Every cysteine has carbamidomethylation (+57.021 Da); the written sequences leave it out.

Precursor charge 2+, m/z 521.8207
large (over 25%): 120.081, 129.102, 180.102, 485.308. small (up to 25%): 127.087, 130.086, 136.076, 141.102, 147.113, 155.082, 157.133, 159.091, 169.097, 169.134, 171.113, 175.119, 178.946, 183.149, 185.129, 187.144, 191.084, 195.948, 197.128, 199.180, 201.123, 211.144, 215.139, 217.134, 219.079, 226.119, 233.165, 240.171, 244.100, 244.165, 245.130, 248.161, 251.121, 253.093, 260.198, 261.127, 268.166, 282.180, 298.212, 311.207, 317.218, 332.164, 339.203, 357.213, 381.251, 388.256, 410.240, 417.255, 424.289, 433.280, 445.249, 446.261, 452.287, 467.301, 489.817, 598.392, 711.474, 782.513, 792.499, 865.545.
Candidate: LM(ox)AIIPAGLK, 0.99
Mods: oxidation on M2 | Elemental formula: C48H87N11O12S | Calculated mass: 1041.6256 Da | Bonds covered: 8 of 9 | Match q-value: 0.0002 | Protein match: Uncharacterized protein (TDE_2734, Q73J42) | Position in protein: 192-201 | Organism: Treponema denticola | Observed mass: 1041.627 Da | Residues the ladder does not order: L1-M2
Peak annotations: 485.308 -> y5; 129.102 -> y1-H2O; 332.164 -> b3; 339.203 -> internal IPAG; 261.127 -> b2; 197.128 -> b2-CH4SO; 147.113 -> y1; 226.119 -> internal PAG; 598.392 -> y6; 782.513 -> y8; 317.218 -> y3; 130.086 -> y1-NH3; 268.166 -> b3-CH4SO; 711.474 -> y7; 388.256 -> y4; 260.198 -> y2; 417.255 -> a4; 282.180 -> internal IPA; 381.251 -> b4-CH4SO; 445.249 -> b4; 298.212 -> internal AII; 865.545 -> y9-CH4SO; 489.817 -> precursor-CH4SO 2+

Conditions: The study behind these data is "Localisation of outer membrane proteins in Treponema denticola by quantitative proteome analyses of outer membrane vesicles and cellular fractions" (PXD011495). Derived from Treponema denticola ATCC 35405. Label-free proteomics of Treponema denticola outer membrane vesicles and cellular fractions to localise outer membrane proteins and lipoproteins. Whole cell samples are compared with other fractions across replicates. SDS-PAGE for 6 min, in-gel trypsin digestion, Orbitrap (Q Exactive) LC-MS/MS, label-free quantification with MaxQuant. Conditions of this sample: strain: ATCC 35405. The digest was prepared with trypsin. Data acquired on Q Exactive.